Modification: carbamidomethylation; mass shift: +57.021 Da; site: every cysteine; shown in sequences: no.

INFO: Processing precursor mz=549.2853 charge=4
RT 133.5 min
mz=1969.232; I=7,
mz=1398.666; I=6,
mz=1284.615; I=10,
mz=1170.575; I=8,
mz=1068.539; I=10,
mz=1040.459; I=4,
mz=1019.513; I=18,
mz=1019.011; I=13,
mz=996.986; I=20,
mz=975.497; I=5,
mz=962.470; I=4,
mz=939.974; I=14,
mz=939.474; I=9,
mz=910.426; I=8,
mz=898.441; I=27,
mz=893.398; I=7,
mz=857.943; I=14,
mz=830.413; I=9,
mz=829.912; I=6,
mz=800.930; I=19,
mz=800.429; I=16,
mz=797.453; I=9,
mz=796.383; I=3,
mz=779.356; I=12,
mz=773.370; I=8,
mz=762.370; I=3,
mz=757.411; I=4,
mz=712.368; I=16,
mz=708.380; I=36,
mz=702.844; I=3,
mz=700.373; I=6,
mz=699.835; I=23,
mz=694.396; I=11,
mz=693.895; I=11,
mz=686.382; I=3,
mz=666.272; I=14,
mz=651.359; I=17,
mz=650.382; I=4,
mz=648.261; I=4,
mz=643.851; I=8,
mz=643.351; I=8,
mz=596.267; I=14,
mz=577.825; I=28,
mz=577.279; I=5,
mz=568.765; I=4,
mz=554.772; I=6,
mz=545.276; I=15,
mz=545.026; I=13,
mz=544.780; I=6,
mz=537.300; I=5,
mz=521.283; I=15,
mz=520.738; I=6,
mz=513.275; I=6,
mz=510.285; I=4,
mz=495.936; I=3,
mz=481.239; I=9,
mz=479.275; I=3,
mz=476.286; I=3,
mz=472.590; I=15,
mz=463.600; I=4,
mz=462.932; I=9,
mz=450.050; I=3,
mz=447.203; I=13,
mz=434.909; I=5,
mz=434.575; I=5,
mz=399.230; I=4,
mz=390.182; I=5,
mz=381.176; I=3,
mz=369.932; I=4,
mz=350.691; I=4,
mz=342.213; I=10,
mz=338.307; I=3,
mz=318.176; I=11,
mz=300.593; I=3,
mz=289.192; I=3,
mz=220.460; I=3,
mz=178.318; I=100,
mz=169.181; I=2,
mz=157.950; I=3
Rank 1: KGDYDSINFINNFLHQIR (65%); or KGDYDSLNFINNFLHQIR (25%)
Peak assignments (top candidate):
708.380 y_11++
577.825 y_9++
898.441 c_15++
699.835 c_12++
996.986 z_16++
800.930 z_13++ iso1
1019.513 c_17++ iso1
651.359 y_10++
800.429 z_13++
545.276 p-NH3++++ iso1
472.590 y_11+++
521.283 y_8++
939.974 z_15++ iso1
857.943 z_14++
596.267 c_5
666.272 b_6
545.026 p-NH3++++
1019.011 c_17++
447.203 b_8++
779.356 b_7
318.176 c_3
1284.615 c_11
830.413 c_14++ iso1
481.239 c_4
939.474 z_15++
797.453 z_6
910.426 c_8
643.851 z_10++ iso1
1170.575 c_10
773.370 c_13++
643.351 z_10++
893.398 b_8
1398.666 c_12
520.738 b_9++
700.373 z_11++
544.780 p-H2O++++
829.912 c_14++
513.275 z_8++
434.909 y_10+++ iso1
390.182 b_7++
537.300 z_4
434.575 y_10+++
577.279 b_10++
650.382 z_5
1040.459 b_9
399.230 z_6++
510.285 y_12+++
568.765 b_10-NH3++
648.261 b_6-H2O
962.470 c_16++
381.176 b_7-H2O++
796.383 c_7

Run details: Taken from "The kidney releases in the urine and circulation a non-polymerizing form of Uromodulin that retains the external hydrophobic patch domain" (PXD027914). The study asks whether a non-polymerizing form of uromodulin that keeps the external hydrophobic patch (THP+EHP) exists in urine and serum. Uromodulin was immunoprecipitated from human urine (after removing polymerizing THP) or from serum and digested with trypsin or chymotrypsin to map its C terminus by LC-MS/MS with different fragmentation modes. The sample: organism: Homo sapiens; method: Orbitrap Fusion Lumos, trypsin digest, EThcD. Peptides were produced with trypsin as the protease. These are EThcD spectra.